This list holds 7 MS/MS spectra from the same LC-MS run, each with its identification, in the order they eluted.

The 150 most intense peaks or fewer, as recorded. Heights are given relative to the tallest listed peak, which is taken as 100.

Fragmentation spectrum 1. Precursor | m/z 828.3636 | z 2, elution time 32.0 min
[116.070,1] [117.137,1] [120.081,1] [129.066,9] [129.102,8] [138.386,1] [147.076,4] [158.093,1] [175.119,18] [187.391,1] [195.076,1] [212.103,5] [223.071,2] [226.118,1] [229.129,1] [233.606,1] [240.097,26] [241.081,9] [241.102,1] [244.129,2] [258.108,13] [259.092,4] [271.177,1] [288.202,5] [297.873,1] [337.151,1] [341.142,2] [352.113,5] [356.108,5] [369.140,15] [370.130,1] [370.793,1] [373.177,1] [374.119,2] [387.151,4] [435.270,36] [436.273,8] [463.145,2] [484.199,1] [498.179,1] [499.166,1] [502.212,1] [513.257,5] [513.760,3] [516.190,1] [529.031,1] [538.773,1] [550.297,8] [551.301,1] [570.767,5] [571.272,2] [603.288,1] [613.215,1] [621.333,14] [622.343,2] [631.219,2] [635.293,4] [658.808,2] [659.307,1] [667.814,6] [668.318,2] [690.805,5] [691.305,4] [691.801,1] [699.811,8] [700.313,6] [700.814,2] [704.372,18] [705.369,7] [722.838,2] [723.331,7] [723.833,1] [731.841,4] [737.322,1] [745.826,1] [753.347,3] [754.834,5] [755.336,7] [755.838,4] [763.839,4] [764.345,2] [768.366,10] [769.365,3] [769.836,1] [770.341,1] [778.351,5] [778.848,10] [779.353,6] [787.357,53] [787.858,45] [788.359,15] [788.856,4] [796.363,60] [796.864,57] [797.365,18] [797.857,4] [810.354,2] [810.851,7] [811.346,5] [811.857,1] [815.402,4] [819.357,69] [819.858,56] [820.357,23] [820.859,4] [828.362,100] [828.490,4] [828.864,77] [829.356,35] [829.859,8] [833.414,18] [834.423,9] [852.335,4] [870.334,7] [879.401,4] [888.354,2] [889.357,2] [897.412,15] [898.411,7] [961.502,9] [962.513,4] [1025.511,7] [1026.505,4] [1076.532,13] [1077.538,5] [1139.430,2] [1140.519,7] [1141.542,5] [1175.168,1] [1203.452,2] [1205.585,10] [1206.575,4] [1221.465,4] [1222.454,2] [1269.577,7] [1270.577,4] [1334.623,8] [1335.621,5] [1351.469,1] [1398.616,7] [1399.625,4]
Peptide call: EQEEDKEM(ox)ADFLR
Reliability: high
Runners-up: none found
From protein: bMERB domain-containing protein 1 (BMERB1, Q96MC5) | Species: Homo sapiens
Peak labels: 175.12 [y1], 288.20 [y2], 435.27 [y3], 550.30 [y4], 621.33 [y5], 768.37 [y6], 897.41 [y7], 1025.51 [y8], 513.26 [y8 2+], 1140.52 [y9], 570.77 [y9 2+], 1269.58 [y10], 635.29 [y10 2+], 1398.62 [y11], 699.81 [y11 2+], 763.84 [y12 2+], 258.11 [b2], 387.15 [b3], 516.19 [b4], 631.22 [b5], 888.35 [b7], 1221.47 [b10], 158.09 [y1-NH3], 271.18 [y2-NH3], 704.37 [y6-CH4SO], 833.41 [y7-CH4SO], 879.40 [y7-H2O], 961.50 [y8-CH4SO], 1076.53 [y9-CH4SO], 538.77 [y9-CH4SO 2+], 603.29 [y10-CH4SO 2+], 1334.62 [y11-CH4SO], 667.81 [y11-CH4SO 2+], 690.81 [y11-H2O 2+], 731.84 [y12-CH4SO 2+], 754.83 [y12-H2O 2+], 755.34 [y12-NH3 2+], 240.10 [b2-H2O], 241.08 [b2-NH3], 369.14 [b3-H2O], 498.18 [b4-H2O], 499.17 [b4-NH3], 613.22 [b5-H2O], 1203.45 [b10-H2O], 796.36 [precursor-CH4SO 2+], 819.36 [precursor-H2O 2+], 828.36 [precursor 2+], 244.13 [internal DK], 259.09 [internal EE], 356.11 [internal EED-H2O], 374.12 [internal EED], 463.15 [internal EM(ox)AD], 502.21 [internal EEDK], 120.08 [imm F], 241.10 [b2-H2O isotope], 436.27 [y3 isotope], 513.76 [y8 2+ isotope], 551.30 [y4 isotope], 571.27 [y9 2+ isotope], 668.32 [y11-CH4SO 2+ isotope], 691.31 [y11-H2O 2+ isotope], 691.80 [y11-H2O 2+ 2nd isotope], 700.31 [y11 2+ isotope], 700.81 [y11 2+ 2nd isotope], 755.84 [y12-NH3 2+ isotope], 764.35 [y12 2+ isotope], 769.37 [y6 isotope], 796.86 [precursor-CH4SO 2+ isotope], 797.37 [precursor-CH4SO 2+ 2nd isotope], 819.86 [precursor-H2O 2+ isotope], 820.36 [precursor-H2O 2+ 2nd isotope], 820.86 [precursor-H2O 2+ 3rd isotope], 828.86 [precursor 2+ isotope], 834.42 [y7-CH4SO isotope], 889.36 [b7 isotope], 898.41 [y7 isotope], 962.51 [y8-CH4SO isotope], 1026.51 [y8 isotope], 1077.54 [y9-CH4SO isotope], 1270.58 [y10 isotope], 1335.62 [y11-CH4SO isotope], 1399.63 [y11 isotope]

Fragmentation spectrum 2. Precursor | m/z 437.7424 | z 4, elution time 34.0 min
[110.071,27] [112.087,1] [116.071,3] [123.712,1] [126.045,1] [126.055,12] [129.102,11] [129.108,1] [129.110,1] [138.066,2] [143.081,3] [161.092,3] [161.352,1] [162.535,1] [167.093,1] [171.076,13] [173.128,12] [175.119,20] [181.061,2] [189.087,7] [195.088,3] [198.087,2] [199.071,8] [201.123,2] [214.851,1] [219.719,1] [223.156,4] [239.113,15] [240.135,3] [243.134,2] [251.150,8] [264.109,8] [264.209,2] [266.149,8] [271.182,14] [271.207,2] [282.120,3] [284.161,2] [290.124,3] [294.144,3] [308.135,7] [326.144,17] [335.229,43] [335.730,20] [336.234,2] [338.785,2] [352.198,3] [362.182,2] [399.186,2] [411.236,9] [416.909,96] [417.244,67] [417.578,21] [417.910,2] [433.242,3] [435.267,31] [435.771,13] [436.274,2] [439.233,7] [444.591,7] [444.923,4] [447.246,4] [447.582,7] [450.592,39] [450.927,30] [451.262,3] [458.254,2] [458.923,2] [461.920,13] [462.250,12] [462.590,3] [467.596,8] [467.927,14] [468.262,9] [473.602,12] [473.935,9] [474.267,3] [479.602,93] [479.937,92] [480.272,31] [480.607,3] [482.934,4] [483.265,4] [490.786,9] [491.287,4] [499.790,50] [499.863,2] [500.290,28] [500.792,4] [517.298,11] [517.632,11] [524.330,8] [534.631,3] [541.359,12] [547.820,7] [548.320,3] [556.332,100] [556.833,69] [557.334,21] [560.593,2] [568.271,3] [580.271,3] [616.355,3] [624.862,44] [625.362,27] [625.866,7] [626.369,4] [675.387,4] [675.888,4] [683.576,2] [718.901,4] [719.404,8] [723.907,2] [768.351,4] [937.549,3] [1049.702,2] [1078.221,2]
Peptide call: (pyro)-QSLSTHLEAEKPLRR
Reliability: high
Runners-up: none found
From protein: bMERB domain-containing protein 1 (BMERB1, Q96MC5) | Species: Homo sapiens
Peak labels: 175.12 [y1], 541.36 [y4], 271.18 [y4 2+], 335.23 [y5 2+], 435.27 [y7 2+], 499.79 [y8 2+], 556.33 [y9 2+], 624.86 [y10 2+], 416.91 [y10 3+], 675.39 [y11 2+], 450.59 [y11 3+], 718.90 [y12 2+], 479.60 [y12 3+], 517.30 [y13 3+], 199.07 [b2], 399.19 [b4], 524.33 [y4-NH3], 490.79 [y8-H2O 2+], 547.82 [y9-NH3 2+], 181.06 [b2-H2O], 294.14 [b3-H2O], 171.08 [a2], 284.16 [a3], 433.24 [precursor-H2O 4+], 161.09 [internal ST-CO], 173.13 [internal SL-CO], 189.09 [internal ST], 201.12 [internal SL], 223.16 [internal HL-CO], 239.11 [internal TH], 243.13 [internal LE], 251.15 [internal HL], 308.14 [internal STH-H2O], 326.14 [internal STH], 352.20 [internal THL], 110.07 [imm H], 112.09 [imm R-NH3], 335.73 [y5 2+ isotope], 336.23 [y5 2+ 2nd isotope], 417.24 [y10 3+ isotope], 417.58 [y10 3+ 2nd isotope], 417.91 [y10 3+ 3rd isotope], 435.77 [y7 2+ isotope], 436.27 [y7 2+ 2nd isotope], 450.93 [y11 3+ isotope], 451.26 [y11 3+ 2nd isotope], 479.94 [y12 3+ isotope], 480.27 [y12 3+ 2nd isotope], 480.61 [y12 3+ 3rd isotope], 491.29 [y8-H2O 2+ isotope], 500.29 [y8 2+ isotope], 500.79 [y8 2+ 2nd isotope], 517.63 [y13 3+ isotope], 548.32 [y9-NH3 2+ isotope], 556.83 [y9 2+ isotope], 557.33 [y9 2+ 2nd isotope], 625.36 [y10 2+ isotope], 625.87 [y10 2+ 2nd isotope], 626.37 [y10 2+ 3rd isotope], 675.89 [y11 2+ isotope]

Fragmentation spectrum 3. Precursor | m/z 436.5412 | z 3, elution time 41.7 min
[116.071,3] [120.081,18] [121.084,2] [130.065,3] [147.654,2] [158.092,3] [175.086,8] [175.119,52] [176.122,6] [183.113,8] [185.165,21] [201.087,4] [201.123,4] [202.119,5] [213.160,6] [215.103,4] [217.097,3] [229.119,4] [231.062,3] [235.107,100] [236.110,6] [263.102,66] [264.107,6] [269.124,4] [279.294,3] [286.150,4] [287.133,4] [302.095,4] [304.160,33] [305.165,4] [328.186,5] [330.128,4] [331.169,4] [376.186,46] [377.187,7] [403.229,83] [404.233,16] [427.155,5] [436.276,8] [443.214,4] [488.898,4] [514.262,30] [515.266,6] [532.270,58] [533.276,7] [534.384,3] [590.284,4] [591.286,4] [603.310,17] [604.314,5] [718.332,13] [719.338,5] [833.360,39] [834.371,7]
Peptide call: DFLVDDAEVER
Reliability: high
Runners-up: none found
From protein: bMERB domain-containing protein 1 (BMERB1, Q96MC5) | Species: Homo sapiens
Peak labels: 175.12 [y1], 304.16 [y2], 403.23 [y3], 202.12 [y3 2+], 532.27 [y4], 603.31 [y5], 718.33 [y6], 833.36 [y7], 263.10 [b2], 376.19 [b3], 590.28 [b5], 158.09 [y1-NH3], 286.15 [y2-H2O], 287.13 [y2-NH3], 514.26 [y4-H2O], 235.11 [a2], 185.17 [internal LV-CO], 201.09 [internal AE], 201.12 [internal EV-CO], 213.16 [internal LV], 215.10 [internal VD], 229.12 [internal EV], 231.06 [internal DD], 302.10 [internal DDA], 328.19 [internal LVD], 330.13 [internal VDD], 443.21 [internal LVDD], 120.08 [imm F], 121.08 [imm F isotope], 176.12 [y1 isotope], 236.11 [a2 isotope], 264.11 [b2 isotope], 305.17 [y2 isotope], 377.19 [b3 isotope], 404.23 [y3 isotope], 515.27 [y4-H2O isotope], 533.28 [y4 isotope], 604.31 [y5 isotope], 719.34 [y6 isotope], 834.37 [y7 isotope]

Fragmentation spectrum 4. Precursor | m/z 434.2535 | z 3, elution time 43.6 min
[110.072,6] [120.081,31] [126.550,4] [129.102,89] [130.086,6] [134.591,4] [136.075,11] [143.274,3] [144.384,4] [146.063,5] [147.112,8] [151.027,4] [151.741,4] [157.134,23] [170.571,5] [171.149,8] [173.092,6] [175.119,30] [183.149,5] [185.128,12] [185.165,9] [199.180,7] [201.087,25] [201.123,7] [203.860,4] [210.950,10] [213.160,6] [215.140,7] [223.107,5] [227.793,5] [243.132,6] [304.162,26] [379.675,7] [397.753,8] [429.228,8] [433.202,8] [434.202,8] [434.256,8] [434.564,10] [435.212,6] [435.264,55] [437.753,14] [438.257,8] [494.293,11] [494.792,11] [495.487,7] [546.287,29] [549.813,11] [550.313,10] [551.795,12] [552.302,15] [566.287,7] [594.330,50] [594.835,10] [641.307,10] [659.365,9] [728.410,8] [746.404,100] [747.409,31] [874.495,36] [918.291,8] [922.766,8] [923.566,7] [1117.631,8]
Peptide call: IAEIKSLLEER
Reliability: high
Runners-up: none found
From protein: SAGA-associated factor 29 (SGF29, Q96ES7) | Species: Homo sapiens
Peak labels: 175.12 [y1], 304.16 [y2], 546.29 [y4], 659.37 [y5], 746.40 [y6], 874.50 [y7], 437.75 [y7 2+], 494.29 [y8 2+], 594.33 [y10 2+], 185.13 [b2], 549.81 [y9-H2O 2+], 157.13 [a2], 434.26 [precursor 3+], 173.09 [internal AE-CO], 201.09 [internal AE], 201.12 [internal SL], 215.14 [internal EI-CO], 243.13 [internal EI], 438.26 [y7 2+ isotope], 494.79 [y8 2+ isotope], 550.31 [y9-H2O 2+ isotope], 594.84 [y10 2+ isotope], 747.41 [y6 isotope]

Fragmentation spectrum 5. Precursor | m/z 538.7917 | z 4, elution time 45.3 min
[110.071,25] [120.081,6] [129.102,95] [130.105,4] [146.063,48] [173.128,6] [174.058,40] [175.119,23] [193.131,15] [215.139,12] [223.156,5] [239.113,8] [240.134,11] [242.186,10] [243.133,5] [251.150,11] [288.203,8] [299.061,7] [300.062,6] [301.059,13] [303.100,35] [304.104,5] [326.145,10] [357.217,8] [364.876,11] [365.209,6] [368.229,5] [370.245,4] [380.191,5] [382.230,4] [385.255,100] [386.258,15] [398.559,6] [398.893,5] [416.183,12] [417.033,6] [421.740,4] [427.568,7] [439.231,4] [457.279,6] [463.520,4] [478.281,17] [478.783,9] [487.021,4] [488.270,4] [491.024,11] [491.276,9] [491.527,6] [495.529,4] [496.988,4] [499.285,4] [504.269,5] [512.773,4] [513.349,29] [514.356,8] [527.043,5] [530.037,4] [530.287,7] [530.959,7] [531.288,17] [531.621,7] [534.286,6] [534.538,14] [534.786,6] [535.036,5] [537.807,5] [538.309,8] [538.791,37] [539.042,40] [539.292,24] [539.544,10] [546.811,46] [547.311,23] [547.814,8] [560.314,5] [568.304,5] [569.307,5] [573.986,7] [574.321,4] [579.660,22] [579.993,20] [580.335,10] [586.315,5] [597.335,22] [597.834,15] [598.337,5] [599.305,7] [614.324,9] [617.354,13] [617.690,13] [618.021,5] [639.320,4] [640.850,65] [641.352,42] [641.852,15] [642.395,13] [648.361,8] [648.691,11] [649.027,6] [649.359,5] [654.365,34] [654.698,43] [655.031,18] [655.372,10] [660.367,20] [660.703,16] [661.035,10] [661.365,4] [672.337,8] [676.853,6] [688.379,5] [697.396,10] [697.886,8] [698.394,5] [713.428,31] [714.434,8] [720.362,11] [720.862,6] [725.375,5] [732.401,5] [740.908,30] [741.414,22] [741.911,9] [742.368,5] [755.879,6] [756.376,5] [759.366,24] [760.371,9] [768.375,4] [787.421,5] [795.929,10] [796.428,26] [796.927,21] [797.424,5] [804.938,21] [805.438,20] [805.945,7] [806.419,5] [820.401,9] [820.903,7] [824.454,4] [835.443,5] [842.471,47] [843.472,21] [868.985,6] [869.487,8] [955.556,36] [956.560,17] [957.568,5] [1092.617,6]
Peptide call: (ac)-MELKQSLSTHLEAEKPLR
Reliability: high
Runners-up: none found
From protein: bMERB domain-containing protein 1 (BMERB1, Q96MC5) | Species: Homo sapiens
Peak labels: 175.12 [y1], 288.20 [y2], 385.26 [y3], 193.13 [y3 2+], 513.35 [y4], 642.40 [y5], 713.43 [y6], 357.22 [y6 2+], 842.47 [y7], 421.74 [y7 2+], 955.56 [y8], 478.28 [y8 2+], 1092.62 [y9], 546.81 [y9 2+], 364.88 [y9 3+], 597.34 [y10 2+], 398.56 [y10 3+], 640.85 [y11 2+], 427.57 [y11 3+], 697.40 [y12 2+], 740.91 [y13 2+], 804.94 [y14 2+], 868.99 [y15 2+], 579.66 [y15 3+], 617.35 [y16 3+], 660.37 [y17 3+], 495.53 [y17 4+], 174.06 [b1], 303.10 [b2], 416.18 [b3], 672.34 [b5], 759.37 [b6], 380.19 [b6 2+], 599.31 [b10 2+], 720.36 [b12 2+], 755.88 [b13 2+], 820.40 [b14 2+], 368.23 [y3-NH3], 824.45 [y7-H2O], 732.40 [y13-NH3 2+], 795.93 [y14-H2O 2+], 796.43 [y14-NH3 2+], 146.06 [a1], 534.29 [precursor-H2O 4+], 534.54 [precursor-NH3 4+], 538.79 [precursor 4+], 215.14 [internal EL-CO], 223.16 [internal HL-CO], 239.11 [internal TH], 242.19 [internal LK], 243.13 [internal EL], 251.15 [internal HL], 326.15 [internal STH], 370.25 [internal LKQ], 439.23 [internal LSTH], 457.28 [internal LKQS], 499.29 [internal ELKQ], 110.07 [imm H], 304.10 [b2 isotope], 365.21 [y9 3+ isotope], 386.26 [y3 isotope], 398.89 [y10 3+ isotope], 478.78 [y8 2+ isotope], 514.36 [y4 isotope], 534.79 [precursor-NH3 4+ isotope], 535.04 [precursor-NH3 4+ 2nd isotope], 539.04 [precursor 4+ isotope], 539.29 [precursor 4+ 2nd isotope], 539.54 [precursor 4+ 3rd isotope], 547.31 [y9 2+ isotope], 547.81 [y9 2+ 2nd isotope], 579.99 [y15 3+ isotope], 597.83 [y10 2+ isotope], 598.34 [y10 2+ 2nd isotope], 617.69 [y16 3+ isotope], 618.02 [y16 3+ 2nd isotope], 641.35 [y11 2+ isotope], 641.85 [y11 2+ 2nd isotope], 660.70 [y17 3+ isotope], 661.04 [y17 3+ 2nd isotope], 661.37 [y17 3+ 3rd isotope], 714.43 [y6 isotope], 720.86 [b12 2+ isotope], 741.41 [y13 2+ isotope], 741.91 [y13 2+ 2nd isotope], 756.38 [b13 2+ isotope], 760.37 [b6 isotope], 796.93 [y14-NH3 2+ isotope], 797.42 [y14-NH3 2+ 2nd isotope], 805.44 [y14 2+ isotope], 805.95 [y14 2+ 2nd isotope], 820.90 [b14 2+ isotope], 843.47 [y7 isotope], 869.49 [y15 2+ isotope], 956.56 [y8 isotope], 957.57 [y8 2nd isotope]

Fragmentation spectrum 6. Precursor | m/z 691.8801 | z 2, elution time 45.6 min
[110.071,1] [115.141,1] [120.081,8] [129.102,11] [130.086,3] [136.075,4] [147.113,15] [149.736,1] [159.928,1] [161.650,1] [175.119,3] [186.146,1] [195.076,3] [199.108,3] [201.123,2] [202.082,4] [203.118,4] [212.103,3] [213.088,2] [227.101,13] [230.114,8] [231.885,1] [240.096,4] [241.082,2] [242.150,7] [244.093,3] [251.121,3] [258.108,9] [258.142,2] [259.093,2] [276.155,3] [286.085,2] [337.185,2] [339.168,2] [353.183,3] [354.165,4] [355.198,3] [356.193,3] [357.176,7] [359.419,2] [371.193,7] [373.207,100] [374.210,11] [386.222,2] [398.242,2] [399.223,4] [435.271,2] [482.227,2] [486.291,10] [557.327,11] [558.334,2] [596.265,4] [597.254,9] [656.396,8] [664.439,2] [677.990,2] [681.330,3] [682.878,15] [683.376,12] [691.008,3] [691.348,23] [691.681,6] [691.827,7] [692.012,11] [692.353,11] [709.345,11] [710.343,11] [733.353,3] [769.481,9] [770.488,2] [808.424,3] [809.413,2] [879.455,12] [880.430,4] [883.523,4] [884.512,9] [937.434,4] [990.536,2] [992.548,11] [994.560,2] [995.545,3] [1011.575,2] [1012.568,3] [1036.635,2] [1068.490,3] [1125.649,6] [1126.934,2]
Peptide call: QELQN(deam)LVAIPEK
Reliability: fairly high
Runners-up: QELQ(deam)NLVAIPEK (very low)
The peaks do not settle the modification site.
From protein: bMERB domain-containing protein 1 (BMERB1, Q96MC5) | Species: Homo sapiens
Peak labels for the first candidate: 147.11 [y1], 276.16 [y2], 373.21 [y3], 486.29 [y4], 557.33 [y5], 656.40 [y6], 769.48 [y7], 884.51 [y8], 1012.57 [y9], 1125.65 [y10], 258.11 [b2], 371.19 [b3], 129.10 [y1-H2O], 130.09 [y1-NH3], 258.14 [y2-H2O], 355.20 [y3-H2O], 994.56 [y9-H2O], 995.55 [y9-NH3], 240.10 [b2-H2O], 241.08 [b2-NH3], 353.18 [b3-H2O], 354.17 [b3-NH3], 482.23 [b4-NH3], 596.27 [b5-H2O], 597.25 [b5-NH3], 709.35 [b6-H2O], 808.42 [b7-H2O], 879.46 [b8-H2O], 992.55 [b9-H2O], 230.11 [a2], 682.88 [precursor-H2O 2+], 199.11 [internal PE-CO], 227.10 [internal PE], 242.15 [internal LQ], 244.09 [internal QN(deam)], 357.18 [internal LQN(deam)], 399.22 [internal N(deam)LVA], 374.21 [y3 isotope], 558.33 [y5 isotope], 683.38 [precursor-H2O 2+ isotope], 770.49 [y7 isotope]

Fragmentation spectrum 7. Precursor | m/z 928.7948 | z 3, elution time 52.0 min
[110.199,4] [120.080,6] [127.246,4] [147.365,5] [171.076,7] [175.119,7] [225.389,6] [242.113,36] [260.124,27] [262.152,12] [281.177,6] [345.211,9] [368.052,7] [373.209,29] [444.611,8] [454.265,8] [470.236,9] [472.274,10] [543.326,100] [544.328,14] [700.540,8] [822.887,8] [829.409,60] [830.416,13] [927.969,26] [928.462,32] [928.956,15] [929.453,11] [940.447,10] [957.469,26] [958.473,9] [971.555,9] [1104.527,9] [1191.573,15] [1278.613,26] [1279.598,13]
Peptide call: STALVVDGELYTGTVSSFQGNDPAISR
Reliability: fairly high
Runners-up: none found
From protein: Semaphorin-4B (SEMA4B, Q9NPR2) | Species: Homo sapiens
Peak labels: 175.12 [y1], 262.15 [y2], 543.33 [y5], 829.41 [y8], 957.47 [y9], 1104.53 [y10], 1191.57 [y11], 1278.61 [y12], 260.12 [b3], 373.21 [b4], 472.27 [b5], 940.45 [y9-NH3], 470.24 [y9-H2O 2+], 171.08 [b2-H2O], 242.11 [b3-H2O], 454.27 [b5-H2O], 345.21 [a4], 120.08 [imm F], 544.33 [y5 isotope], 830.42 [y8 isotope], 958.47 [y9 isotope]

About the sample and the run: Origin (species): Homo sapiens. Proteolytic enzyme: trypsin. How were the ions fragmented? By HCD.